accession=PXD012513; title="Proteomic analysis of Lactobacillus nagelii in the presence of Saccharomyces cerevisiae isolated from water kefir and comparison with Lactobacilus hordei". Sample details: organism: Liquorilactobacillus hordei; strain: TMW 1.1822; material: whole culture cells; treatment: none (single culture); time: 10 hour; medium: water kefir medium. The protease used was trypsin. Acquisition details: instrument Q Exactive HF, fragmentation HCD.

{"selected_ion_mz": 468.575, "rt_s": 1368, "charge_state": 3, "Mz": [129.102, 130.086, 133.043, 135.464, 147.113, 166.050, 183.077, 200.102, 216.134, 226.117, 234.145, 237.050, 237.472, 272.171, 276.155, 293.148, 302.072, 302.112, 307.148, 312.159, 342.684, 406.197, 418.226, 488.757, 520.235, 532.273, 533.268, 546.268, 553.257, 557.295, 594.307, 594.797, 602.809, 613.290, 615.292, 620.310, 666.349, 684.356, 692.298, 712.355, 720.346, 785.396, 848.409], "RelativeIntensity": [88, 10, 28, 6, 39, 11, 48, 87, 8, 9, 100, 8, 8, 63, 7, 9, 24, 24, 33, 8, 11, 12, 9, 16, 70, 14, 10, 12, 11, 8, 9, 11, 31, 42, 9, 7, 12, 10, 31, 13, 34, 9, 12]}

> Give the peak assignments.
y1-H2O (129.10), y1-NH3 (130.09), y1 (147.11), b2-NH3 (183.08), b2 (200.10), y2-H2O (216.13), y2 (234.15), b6++ (342.68), y4 (406.20), y9++ (488.76), y5 (520.24), y10++ (546.27), y11++ (602.81), b12-H2O++ (620.31), b6-H2O (666.35), b6 (684.36), y7 (720.35), y8 (848.41)

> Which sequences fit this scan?
AQIDKQTVNGDSK
Estimated confidence: very high
Probably co-isolated: C[Carbamidomethyl]QRPAVC[Carbamidomethyl]NAAEK/3 at m/z 468.55, with y2 (276.16), y4 (418.23), y5 (532.27), b5 (613.29), y6 (692.30), b6 (712.36)